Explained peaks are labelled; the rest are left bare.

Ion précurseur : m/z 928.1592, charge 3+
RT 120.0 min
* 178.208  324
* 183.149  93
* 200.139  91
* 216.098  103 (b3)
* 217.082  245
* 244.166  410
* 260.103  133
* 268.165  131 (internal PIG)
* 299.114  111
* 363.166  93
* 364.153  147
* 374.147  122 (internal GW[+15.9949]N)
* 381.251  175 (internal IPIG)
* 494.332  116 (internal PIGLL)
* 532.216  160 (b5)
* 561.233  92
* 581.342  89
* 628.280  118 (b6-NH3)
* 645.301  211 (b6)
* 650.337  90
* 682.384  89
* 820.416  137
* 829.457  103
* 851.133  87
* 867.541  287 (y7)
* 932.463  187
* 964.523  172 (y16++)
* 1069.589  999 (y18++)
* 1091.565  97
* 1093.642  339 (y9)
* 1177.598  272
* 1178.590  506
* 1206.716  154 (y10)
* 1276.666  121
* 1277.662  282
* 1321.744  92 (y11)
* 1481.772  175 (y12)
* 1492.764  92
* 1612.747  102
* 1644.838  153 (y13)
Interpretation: SAGW[+15.9949]NIPIGLLYC[+57.0215]DLPEPRKPLEK
Confidence: low, 40%

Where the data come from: organism=Macaca mulatta. Protein cleavage by trypsin. MS instrument: Orbitrap Fusion Lumos | fragmentation: HCD.